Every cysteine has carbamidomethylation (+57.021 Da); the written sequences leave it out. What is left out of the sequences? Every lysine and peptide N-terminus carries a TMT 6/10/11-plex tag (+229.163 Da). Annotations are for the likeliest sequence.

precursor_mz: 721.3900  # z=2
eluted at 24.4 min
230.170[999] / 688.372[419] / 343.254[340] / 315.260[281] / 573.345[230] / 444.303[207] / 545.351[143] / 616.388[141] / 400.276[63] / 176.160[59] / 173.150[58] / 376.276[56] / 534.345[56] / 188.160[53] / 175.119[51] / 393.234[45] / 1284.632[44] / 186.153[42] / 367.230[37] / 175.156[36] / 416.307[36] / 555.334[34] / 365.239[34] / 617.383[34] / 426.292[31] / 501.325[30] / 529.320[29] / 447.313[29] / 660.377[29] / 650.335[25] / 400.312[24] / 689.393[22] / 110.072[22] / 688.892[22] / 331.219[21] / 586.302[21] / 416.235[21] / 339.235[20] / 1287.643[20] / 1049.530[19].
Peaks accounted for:
y1+ 376.276
y2+ 447.313
y3+ 534.345
y8+ 1049.530
b1+ 393.234
b4+ 650.335
a1+ 365.239
intact tag 230.170
Sequence: YAGEEESAK, probability 90%
Formula: C57[13C]8H102N12[15N]2O22
Share of listed intensity explained: 33%
Cleavages seen: 5 of 8
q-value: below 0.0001
Species: Mus musculus
Precursor neutral mass: 1440.765 Da

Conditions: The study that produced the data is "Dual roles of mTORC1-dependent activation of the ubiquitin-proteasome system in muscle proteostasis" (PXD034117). Sample origin: Mus musculus. Sample conditions: material: skeletal muscle. The enzyme used for digestion was trypsin. Measurements were performed with Q Exactive HF as the instrument.